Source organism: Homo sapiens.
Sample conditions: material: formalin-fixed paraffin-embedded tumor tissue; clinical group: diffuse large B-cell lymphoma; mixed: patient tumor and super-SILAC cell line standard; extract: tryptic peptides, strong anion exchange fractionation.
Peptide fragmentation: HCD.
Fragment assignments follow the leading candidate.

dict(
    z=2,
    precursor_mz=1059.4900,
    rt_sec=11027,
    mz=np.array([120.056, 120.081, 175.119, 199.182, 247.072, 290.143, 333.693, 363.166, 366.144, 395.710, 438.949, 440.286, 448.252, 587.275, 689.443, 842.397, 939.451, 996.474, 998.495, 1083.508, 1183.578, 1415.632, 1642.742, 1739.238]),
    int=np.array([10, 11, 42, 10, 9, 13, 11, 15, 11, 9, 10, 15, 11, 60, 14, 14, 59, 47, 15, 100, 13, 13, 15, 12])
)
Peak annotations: 175.12 -> y1 +R; 290.14 -> y2 +D; 587.28 -> y5 +PAE; 842.40 -> y8 +PSA; 939.45 -> y9 +P; 996.47 -> y10 +G; 1083.51 -> y11 +S; 1642.74 -> y16; 363.17 -> b4; 120.08 -> immonium F
Best hit: SAFGLTDDQ(+0.98)VSGPPSAPAEDR 45%; SAFGLTDDQVSGPPSAPAEDR picked at isotope +1 45%
The 1 Da shift has two readings: isotope or deamidation.
From protein: Protein TFG (TFG, Q92734); Position in protein: 183-203